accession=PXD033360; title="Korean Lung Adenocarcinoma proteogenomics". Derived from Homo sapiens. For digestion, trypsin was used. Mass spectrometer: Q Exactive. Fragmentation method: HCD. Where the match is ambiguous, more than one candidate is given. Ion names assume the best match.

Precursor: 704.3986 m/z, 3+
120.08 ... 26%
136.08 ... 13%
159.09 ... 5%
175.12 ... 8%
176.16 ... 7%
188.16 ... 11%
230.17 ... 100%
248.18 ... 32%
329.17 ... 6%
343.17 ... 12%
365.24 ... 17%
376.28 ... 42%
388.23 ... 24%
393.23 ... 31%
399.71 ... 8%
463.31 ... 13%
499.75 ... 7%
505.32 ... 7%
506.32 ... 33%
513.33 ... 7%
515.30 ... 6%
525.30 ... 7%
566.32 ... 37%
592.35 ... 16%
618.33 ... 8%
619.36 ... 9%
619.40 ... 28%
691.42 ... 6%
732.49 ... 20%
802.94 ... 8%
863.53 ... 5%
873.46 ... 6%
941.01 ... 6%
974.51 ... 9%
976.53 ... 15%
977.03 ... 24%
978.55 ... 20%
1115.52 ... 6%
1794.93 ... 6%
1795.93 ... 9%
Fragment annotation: y1 +K[TMT6plex] (376.28), y2 +E (505.32), y3 +N (619.36), y4++ +R (388.23), y7++ +LQD (566.32), b1 +[TMT6plex]-Y (393.23), b2 +I (506.32), b3 +I (619.40), b4 +L (732.49), y5-NH3 (873.46), a1 (365.24), imm. Y (136.08), cleaved tag (230.17)
Best hit: [TMT6plex]-YIILM[Oxidation]TLQDRNEK[TMT6plex], probability 90%
Mods: a TMT 6/10/11-plex tag on the N-terminus, oxidation on M5 and a TMT 6/10/11-plex tag on K13; Precursor mass error: -5.8 ppm; Matched intensity: 56%; Backbone bonds with an ion: 9 of 12; Protein match: NADP-dependent malic enzyme, mitochondrial (ME3, Q16798); Organism: Homo sapiens; Stretches of unproven order: M5-T6, L7-D9